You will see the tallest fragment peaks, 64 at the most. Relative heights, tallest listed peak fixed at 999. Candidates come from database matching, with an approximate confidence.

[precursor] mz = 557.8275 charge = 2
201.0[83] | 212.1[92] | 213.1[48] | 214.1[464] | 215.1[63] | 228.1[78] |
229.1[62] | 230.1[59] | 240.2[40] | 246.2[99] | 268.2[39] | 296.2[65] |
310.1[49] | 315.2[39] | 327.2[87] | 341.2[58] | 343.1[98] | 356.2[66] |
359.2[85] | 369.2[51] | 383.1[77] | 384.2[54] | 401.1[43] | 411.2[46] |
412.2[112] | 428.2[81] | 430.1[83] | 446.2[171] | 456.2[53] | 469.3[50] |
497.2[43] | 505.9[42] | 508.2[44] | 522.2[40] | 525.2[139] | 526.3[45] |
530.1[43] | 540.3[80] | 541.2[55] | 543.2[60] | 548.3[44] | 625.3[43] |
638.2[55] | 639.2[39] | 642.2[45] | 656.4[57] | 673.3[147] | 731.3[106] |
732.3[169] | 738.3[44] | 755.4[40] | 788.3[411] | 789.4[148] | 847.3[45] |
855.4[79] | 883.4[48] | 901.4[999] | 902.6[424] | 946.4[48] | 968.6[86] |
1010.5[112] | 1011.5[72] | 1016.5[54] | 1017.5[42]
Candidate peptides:
- NVIDNISLVK 99%
Chemical formula: C49H87N13O16
Calculated mass: 1113.6394 Da
Precursor mass error: +1.0 ppm
Share of listed intensity explained: 55%
Bond coverage: 7 of 9
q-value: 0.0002
Protein's organism: Bacillus subtilis
Observed mass: 1113.640 Da
Residues the ladder does not order: N1-V2, N5-I6
Interpreted peaks:
b2: 214.1
y2-H2O: 228.1
y2: 246.2
b3-NH3: 310.1
b3: 327.2
y3-H2O: 341.2
y3: 359.2
y4-H2O: 428.2
y4: 446.2
y6-NH3: 656.4
y6: 673.3
b7-H2O: 738.3
y7: 788.3
y7 13C: 789.4
y8-H2O: 883.4
y8: 901.4
y8 13C: 902.6
b9: 968.6

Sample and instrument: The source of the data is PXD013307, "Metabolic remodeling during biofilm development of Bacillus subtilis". This one is from Bacillus subtilis subsp. subtilis NCIB 3610 = ATCC 6051 = DSM 10. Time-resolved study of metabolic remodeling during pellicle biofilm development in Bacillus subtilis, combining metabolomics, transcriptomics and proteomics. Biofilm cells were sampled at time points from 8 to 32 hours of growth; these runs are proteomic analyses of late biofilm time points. Experimental condition: strain: NCIB 3610; material: pellicle biofilm cells; time: 32 h. The peptides come from proteins digested with trypsin. Fragmentation technique: HCD. The fragment scans are low resolution (about ±0.5 m/z).